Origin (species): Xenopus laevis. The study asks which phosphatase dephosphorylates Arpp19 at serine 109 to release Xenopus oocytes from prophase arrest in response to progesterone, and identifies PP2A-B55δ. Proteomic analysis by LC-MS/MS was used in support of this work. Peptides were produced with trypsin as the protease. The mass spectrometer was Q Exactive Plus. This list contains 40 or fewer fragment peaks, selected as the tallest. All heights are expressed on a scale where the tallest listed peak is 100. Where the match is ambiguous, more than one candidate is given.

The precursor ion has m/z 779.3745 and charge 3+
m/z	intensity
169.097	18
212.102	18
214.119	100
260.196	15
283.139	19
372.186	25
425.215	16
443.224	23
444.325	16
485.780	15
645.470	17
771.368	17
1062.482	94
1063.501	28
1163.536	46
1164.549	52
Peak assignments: 260.196 y2 | 444.325 y4 | 1062.482 y10 | 1163.536 y11 | 214.119 b3 | 372.186 b5 | 443.224 b6 | 771.368 b10 | 425.215 b6-H2O | 1164.549 y11+i
Ranked matches:
1) AAAASAAEAGITSTTGDDSDEALLK [0.90]
Modified residues: none
Mass error: -0.4 ppm
Share of listed intensity explained: 78%
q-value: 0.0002
Measured neutral mass: 2335.102 Da
Order not fixed by the main ion series: A4-S5, A7-G10, I11-T14, G16-E21, A22-L23, L24-K25